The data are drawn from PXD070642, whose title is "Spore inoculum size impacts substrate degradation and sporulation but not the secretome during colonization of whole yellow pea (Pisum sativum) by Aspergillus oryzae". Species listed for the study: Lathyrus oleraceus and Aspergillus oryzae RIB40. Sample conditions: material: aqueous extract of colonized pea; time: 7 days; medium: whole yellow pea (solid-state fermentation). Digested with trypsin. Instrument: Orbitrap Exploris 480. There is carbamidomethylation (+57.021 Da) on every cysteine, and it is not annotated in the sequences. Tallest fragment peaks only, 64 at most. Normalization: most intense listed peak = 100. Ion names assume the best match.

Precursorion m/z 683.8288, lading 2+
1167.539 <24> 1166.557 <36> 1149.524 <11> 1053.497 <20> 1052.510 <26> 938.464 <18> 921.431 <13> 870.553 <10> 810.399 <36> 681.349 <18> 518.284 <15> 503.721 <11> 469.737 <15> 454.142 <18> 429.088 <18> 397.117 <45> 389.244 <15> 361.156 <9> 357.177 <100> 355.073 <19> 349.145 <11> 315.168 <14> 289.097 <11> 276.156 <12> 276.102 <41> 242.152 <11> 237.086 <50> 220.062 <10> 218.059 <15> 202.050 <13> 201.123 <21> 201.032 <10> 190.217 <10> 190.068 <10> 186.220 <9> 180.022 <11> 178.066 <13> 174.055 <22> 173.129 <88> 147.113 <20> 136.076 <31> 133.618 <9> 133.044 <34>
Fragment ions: 147.11 is y1, 276.16 is y2, 389.24 is y3, 518.28 is y4, 681.35 is y5, 810.40 is y6, 938.46 is y7, 469.74 is y7 2+, 1052.51 is y8, 1166.56 is y9, 201.12 is b2, 315.17 is b3, 921.43 is y7-NH3, 1149.52 is y9-NH3, 173.13 is a2, 136.08 is imm Y
Proposed peptide: SLNNQEYELEK
Confidence: 99%
Chemical formula: C58H91N15O23
Precursor error: +1.3 ppm
Cleavages seen: 9 of 10
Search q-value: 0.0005
Source protein: DNA, SC020 (AO090020000042, Q2U576)
Protein positions: 62-72
Protein's organism: Aspergillus oryzae